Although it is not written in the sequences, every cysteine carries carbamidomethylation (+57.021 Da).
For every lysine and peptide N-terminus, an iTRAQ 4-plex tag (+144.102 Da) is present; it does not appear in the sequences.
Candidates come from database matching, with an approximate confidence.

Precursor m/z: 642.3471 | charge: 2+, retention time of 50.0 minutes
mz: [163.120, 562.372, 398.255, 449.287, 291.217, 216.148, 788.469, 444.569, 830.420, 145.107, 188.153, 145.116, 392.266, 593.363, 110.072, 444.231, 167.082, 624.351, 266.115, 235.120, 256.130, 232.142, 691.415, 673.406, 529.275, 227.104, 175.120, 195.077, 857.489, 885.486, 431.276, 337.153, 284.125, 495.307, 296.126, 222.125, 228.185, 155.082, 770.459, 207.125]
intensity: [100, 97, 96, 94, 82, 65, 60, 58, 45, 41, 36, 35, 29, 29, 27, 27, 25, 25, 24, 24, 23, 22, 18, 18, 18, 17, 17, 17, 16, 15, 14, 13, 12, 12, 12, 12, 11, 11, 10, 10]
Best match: ALS[Phospho]PELGTK (0.99)
Theoretical neutral mass: 1282.6778 Da
Precursor error: +1.5 ppm
Bonds covered: 7 of 8
Source protein: Homeobox protein TGIF1 (TGIF1, Q15583)
Organism: Homo sapiens
Neutral mass: 1282.680 Da
Assignments:
* 145.107 = tag ion
* 188.153 = a1
* 216.148 = b1
* 227.104 = int PE
* 291.217 = y1
* 392.266 = y2
* 398.255 = b3-H3PO4
* 431.276 = y3-H2O
* 449.287 = y3
* 495.307 = b4-H3PO4
* 562.372 = y4
* 593.363 = prec-H3PO4 2+
* 624.351 = b5-H3PO4
* 673.406 = y5-H2O
* 691.415 = y5
* 770.459 = y6-H2O
* 788.469 = y6
* 857.489 = y7-H3PO4

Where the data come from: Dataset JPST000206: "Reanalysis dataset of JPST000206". The sample is from Homo sapiens. Proteins were cut into peptides with trypsin. Measured on LTQ Orbitrap Velos.